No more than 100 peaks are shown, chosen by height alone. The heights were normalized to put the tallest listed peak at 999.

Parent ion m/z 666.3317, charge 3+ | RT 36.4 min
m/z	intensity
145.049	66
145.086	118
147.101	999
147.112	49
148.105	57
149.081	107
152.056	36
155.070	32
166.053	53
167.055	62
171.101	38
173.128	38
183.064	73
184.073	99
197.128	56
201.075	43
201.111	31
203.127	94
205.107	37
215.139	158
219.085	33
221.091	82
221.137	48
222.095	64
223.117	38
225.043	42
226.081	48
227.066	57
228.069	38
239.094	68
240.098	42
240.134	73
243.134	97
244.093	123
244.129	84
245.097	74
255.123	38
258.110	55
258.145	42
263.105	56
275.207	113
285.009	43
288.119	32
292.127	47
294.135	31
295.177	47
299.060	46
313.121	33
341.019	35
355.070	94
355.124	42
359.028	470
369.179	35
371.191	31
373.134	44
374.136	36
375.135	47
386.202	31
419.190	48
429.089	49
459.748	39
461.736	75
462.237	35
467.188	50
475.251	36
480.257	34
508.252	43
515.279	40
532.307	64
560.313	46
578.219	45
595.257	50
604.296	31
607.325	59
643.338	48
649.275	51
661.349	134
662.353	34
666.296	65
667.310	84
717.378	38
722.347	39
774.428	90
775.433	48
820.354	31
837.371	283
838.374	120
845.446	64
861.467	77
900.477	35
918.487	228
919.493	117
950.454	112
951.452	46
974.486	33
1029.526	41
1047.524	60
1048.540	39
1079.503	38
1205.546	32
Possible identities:
* LEQHVDDLEGSLEQEKK (prob. 99%)
Modified residues: none
Molecular formula: C84H137N23O33
Monoisotopic mass: 1995.9749 Da
Share of listed intensity explained: 34%
Cleavages seen: 14 of 16
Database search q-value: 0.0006
Neutral mass: 1995.973 Da
Residues the ladder does not order: L1-E2, Q14-E15
Peak annotations:
mz,ion
147.112,y1
215.139,a2
243.134,b2
258.145,y4-NH3++
275.207,y2
371.191,b3
386.202,int. QEK
419.190,b7++
459.748,y8++
467.188,int. HVDD
480.257,a4
508.252,b4
515.279,y4-NH3
532.307,y4
607.325,b5
643.338,y5-H2O
661.349,y5
662.353,y5 M+1
722.347,b6
774.428,y6
775.433,y6 M+1
820.354,b7-NH3
837.371,b7
838.374,b7 M+1
861.467,y7
900.477,y8-H2O
918.487,y8
919.493,y8 M+1
950.454,b8
951.452,b8 M+1
1029.526,y9-H2O
1047.524,y9
1079.503,b9
1205.546,b11-H2O

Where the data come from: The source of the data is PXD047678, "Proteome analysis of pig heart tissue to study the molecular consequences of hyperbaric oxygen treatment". The sample material stems from Sus scrofa domesticus. Sample conditions: material: heart tissue (left ventricle); treatment: control (normobaric ventilation); extract: Triton X-100 soluble supernatant. Peptides were generated by digestion with trypsin. MS/MS on Q Exactive, fragmentation by HCD.